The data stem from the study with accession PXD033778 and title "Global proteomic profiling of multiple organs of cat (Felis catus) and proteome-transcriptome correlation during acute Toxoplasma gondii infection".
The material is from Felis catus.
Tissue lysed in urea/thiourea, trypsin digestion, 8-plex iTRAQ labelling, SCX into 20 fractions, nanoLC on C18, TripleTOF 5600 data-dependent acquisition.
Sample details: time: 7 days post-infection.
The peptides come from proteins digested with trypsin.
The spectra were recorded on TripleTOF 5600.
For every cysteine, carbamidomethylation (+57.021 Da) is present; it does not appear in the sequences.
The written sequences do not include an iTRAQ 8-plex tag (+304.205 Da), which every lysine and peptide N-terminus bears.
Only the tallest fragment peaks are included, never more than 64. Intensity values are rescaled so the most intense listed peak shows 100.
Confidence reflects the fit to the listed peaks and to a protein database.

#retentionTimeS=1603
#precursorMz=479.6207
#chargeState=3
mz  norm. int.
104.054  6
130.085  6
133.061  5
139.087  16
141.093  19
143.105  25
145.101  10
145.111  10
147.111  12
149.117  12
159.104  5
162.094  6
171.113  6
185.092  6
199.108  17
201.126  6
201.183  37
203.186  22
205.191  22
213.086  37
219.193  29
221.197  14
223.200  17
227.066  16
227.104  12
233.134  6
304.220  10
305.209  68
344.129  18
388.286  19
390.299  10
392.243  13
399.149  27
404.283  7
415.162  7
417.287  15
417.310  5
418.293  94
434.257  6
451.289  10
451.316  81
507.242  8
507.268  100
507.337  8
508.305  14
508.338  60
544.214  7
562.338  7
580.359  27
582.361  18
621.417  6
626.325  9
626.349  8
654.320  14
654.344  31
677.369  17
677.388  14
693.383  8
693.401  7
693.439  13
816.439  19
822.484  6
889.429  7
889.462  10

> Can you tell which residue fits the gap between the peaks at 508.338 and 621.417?
gap=113.079; residue=leucine or isoleucine (L/I); residue mass=113.084

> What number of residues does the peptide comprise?
8 amino acid residues.

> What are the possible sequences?
LPEGDLGK
ID confidence: very likely, 95%

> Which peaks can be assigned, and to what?
cleaved tag 305.209; a(1) 390.299; PEGD internal 399.149; b(1) 418.293; y(1) 451.316; y(2) 508.338; y(3) 621.417; b(5) 816.439